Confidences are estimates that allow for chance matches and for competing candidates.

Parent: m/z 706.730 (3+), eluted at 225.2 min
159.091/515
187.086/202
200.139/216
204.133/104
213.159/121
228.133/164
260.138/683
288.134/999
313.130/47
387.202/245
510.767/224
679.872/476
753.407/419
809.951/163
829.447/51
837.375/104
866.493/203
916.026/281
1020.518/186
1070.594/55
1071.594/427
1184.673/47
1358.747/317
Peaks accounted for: 204.133: y(2)+ +GK, 1358.747: y(13)+, 679.872: y(13)++, 753.407: y(14)++ +F, 809.951: y(15)++ +I, 866.493: y(16)++ +L, 916.026: y(17)++ +V, 288.134: b(2)+ +TW, 387.202: b(3)+ +V, 260.138: a(2)+, 213.159: int. VL, 159.091: immonium W
Leading candidate: TWVLIFPEGTRVPFGTIGK, 0.90
PTMs: none
Bonds covered: 6 of 18
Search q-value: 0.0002
Protein: 1-acyl-sn-glycerol-3-phosphate acyltransferase (PP_0058, Q88RS1)
Position in protein: 153-171
Order not fixed by the main ion series: T1-W2, P7-I17, G18-K19

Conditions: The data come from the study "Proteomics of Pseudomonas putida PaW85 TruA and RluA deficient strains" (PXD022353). Material from Pseudomonas putida KT2440 was analysed. Recorded for this sample: strain: PaW85 (KT2440 isogenic); material: whole cells; genotype: truA deletion; medium: M9 glucose + casamino acids; time: mid-log phase. Enzymatic digestion was performed using trypsin. Instrument for these spectra: LTQ Orbitrap XL.